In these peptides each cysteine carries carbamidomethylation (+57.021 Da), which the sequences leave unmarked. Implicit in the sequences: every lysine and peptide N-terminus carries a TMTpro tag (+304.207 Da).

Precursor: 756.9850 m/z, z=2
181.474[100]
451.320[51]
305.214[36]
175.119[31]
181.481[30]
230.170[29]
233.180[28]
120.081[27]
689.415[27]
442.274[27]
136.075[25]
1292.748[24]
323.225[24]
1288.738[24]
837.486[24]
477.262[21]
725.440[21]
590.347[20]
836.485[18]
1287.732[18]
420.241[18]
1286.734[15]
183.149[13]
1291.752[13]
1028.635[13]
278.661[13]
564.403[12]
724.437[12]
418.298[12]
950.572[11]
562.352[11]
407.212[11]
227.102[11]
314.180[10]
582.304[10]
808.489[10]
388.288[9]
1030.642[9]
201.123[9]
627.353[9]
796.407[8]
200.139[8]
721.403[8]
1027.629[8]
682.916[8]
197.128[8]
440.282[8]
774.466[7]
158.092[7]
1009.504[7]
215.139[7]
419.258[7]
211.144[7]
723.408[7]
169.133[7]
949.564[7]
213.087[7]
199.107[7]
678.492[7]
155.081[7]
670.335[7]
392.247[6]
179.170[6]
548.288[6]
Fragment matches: imm. F at 120.081; cleaved tag at 305.214; a1 at 392.247; b1 at 420.241; y1 at 451.320; b2 at 477.262; a3 at 562.352; y2 at 564.403; b3 at 590.347; b4 at 689.415; a5 at 808.489; b5 at 836.485; b6 at 949.564
Likeliest peptide: DGIVFLLK (prob. 99%)
Bond coverage: 7 of 7
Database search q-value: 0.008
Precursor neutral mass: 1511.955 Da
Stretches of unproven order: none

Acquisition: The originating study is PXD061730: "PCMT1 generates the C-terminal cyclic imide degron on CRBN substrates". Species listed for the study: Homo sapiens and Mus musculus. Sample details: run type: fraction series; material: hippocampus; tmt channels: wild type and Crbn knockout mice (4 each); fraction: 7. Proteolysis: trypsin. Tandem mass spectra were obtained on Orbitrap Eclipse by means of HCD fragmentation.